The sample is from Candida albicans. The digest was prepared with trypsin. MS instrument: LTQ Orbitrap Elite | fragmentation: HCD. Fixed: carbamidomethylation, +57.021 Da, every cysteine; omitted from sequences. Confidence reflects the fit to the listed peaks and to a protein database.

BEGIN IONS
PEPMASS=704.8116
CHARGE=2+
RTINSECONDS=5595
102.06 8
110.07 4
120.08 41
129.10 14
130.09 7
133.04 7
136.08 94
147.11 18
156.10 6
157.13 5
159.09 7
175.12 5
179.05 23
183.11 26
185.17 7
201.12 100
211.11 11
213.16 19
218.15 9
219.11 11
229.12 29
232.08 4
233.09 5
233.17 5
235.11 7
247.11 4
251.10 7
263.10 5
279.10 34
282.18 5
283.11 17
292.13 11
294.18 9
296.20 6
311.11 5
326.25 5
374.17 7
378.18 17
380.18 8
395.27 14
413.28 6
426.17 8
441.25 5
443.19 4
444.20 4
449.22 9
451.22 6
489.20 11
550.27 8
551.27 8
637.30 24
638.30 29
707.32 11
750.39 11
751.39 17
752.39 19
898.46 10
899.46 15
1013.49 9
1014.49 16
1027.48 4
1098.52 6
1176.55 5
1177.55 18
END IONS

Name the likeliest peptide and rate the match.
#1 M(ox)YADDQDLFFK, 0.99

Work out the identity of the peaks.
y1 = 147.11, y2 = 294.18, y3 = 441.25, y8 = 1027.48, y9 = 1098.52, b2 = 311.11, y1-H2O = 129.10, y1-NH3 = 130.09, b2-CH4SO = 247.11, a2 = 283.11, immonium F = 120.08, immonium Y = 136.08

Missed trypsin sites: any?
No.